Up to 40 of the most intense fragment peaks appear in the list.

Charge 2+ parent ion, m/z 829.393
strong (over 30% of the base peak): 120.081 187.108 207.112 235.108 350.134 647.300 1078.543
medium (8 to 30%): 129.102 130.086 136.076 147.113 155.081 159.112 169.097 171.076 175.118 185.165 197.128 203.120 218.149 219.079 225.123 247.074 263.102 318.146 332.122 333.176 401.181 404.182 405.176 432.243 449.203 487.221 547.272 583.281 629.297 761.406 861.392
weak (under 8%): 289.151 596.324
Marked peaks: {"imm F": 120.081, "y1-H2O": 129.102, "y1-NH3": 130.086, "imm Y": 136.076, "y1": 147.113, "int PG": 155.081, "a2": 159.112, "b2-H2O": 169.097, "b2": 187.108, "int SF-CO": 207.112, "y2": 218.149, "int DM-CO": 219.079, "int SF": 235.108, "int DM": 247.074, "int FD": 263.102, "int PGY": 318.146, "int SFD-H2O": 332.122, "y3": 333.176, "int SFD": 350.134, "y4": 432.243, "b4": 449.203, "y5": 547.272, "int PGYTLD": 647.300, "y7": 761.406, "y10": 1078.543}
Sequence: VSFDMPGYTLDVDAK, probability 99%
Modified residues: none | Elemental formula: C74H112N16O25S | Calculated mass: 1656.7705 Da | Bonds covered: 9 of 14 | Organism: Priestia megaterium | Measured neutral mass: 1656.771 Da

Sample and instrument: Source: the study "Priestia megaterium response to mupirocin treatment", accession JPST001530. organism=Priestia megaterium NBRC 15308 = ATCC 14581. Peptides were produced with trypsin as the protease. Data acquired on Q Exactive.